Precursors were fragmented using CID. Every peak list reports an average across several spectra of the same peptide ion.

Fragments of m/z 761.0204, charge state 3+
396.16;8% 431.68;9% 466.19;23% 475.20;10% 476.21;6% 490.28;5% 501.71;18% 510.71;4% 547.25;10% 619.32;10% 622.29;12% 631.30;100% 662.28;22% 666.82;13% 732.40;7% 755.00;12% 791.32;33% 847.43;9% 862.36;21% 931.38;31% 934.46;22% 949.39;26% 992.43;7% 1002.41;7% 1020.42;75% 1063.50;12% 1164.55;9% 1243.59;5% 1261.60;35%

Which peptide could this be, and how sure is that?
RGDFADEASAPTESDIEETLK
Probability: 99%
Next best: nothing close

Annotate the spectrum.
mz,ion
396.16,b7++
431.68,b8++
466.19,b9-H2O++
475.20,b9++
476.21,b4+
490.28,y4+
501.71,b10-H2O++
510.71,b10++
547.25,b5+
619.32,y5+
622.29,y11-H2O++
631.30,y11++
662.28,b6+
666.82,y12++
732.40,y6+
755.00,p-H2O+++
791.32,b7+
847.43,y7+
862.36,b8+
931.38,b9-H2O+
934.46,y8+
949.39,b9+
992.43,a10+
1002.41,b10-H2O+
1020.42,b10+
1063.50,y9+
1164.55,y10+
1243.59,y11-H2O+
1261.60,y11+

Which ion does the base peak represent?
Peak at m/z 631.30, assigned y11++: the last 11 residues (PTESDIEETLK), charge 2+.